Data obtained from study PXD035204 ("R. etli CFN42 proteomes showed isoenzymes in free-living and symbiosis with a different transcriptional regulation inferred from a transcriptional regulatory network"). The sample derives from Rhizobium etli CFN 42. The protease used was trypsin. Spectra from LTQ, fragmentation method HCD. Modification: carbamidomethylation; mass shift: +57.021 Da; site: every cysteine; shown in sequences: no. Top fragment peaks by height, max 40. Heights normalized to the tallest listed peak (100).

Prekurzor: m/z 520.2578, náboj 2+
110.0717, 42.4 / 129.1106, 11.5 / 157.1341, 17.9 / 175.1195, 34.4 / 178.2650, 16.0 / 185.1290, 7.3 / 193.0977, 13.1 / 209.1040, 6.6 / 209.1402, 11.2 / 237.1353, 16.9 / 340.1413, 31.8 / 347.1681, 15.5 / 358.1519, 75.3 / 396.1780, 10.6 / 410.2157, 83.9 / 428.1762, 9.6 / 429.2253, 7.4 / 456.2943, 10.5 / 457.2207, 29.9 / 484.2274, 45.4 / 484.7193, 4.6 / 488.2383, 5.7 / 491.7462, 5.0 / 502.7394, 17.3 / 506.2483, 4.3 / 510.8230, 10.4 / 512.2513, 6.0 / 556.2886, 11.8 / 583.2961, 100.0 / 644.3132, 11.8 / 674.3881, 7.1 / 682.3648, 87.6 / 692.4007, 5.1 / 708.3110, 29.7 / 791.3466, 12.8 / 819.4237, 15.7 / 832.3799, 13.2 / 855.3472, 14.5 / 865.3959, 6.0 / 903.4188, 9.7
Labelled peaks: 175.12 = y1 +R, 347.17 = y3 +GD, 484.23 = y4 +H, 583.30 = y5 +V, 682.36 = y6 +V, 819.42 = y7 +H, 410.22 = y7++, 491.75 = y8++ +Y, 358.15 = b3 +GYH, 457.22 = b4 +V, 556.29 = b5 +V, 865.40 = b8 +HGD, 340.14 = b3-H2O, 193.10 = a2, 429.23 = a4, 209.14 = int HV-CO, 237.14 = int HV, 110.07 = H immonium
ID: GYHVVHGDR, 99%
Mods: none
Monoisotopic mass: 1038.4995 Da
Error: +1.5 ppm
Explained intensity: 72%
Taxon: Rhizobium etli